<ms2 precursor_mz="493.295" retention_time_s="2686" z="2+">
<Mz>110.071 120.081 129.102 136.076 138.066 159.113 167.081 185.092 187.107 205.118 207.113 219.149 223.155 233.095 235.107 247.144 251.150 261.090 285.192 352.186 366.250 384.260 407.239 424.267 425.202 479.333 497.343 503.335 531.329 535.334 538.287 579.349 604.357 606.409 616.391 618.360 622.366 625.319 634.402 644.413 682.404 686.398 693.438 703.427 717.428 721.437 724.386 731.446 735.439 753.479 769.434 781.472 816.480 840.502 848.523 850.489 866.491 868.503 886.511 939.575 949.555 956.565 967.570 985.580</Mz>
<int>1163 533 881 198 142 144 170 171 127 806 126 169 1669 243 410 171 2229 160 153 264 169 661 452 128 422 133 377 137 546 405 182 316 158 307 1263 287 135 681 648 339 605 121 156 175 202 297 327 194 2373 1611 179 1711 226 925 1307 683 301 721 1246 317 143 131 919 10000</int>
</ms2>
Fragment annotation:
205.118,y2 +SV
352.186,y3 +F
579.349,y5 +KV
735.439,y7 +GV
848.523,y8 +L
251.150,b2 +HL
407.239,b4 +GV
535.334,b5 +K
634.402,b6 +V
781.472,b7 +F
868.503,b8 +S
187.107,y2-H2O
717.428,y7-H2O
616.391,b6-H2O
850.489,b8-H2O
223.155,a2
606.409,a6
753.479,a7
985.580,p
285.192,int GVK
384.260,int GVKV
110.071,immonium H
120.081,immonium F
Putative peptide: HLGVKVFSV
Match confidence: almost certain, 99%
Modifications: none | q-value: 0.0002 | Precursor neutral mass: 984.575 Da

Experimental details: The biological source of the sample is Homo sapiens. Experimental condition: strain: C8166; material: T cell line cells; treatment: uninfected; extract: HLA class I-bound peptides (W6/32 immunoprecipitation). Undigested sample; no protease applied. Source instrument: Orbitrap Fusion Lumos.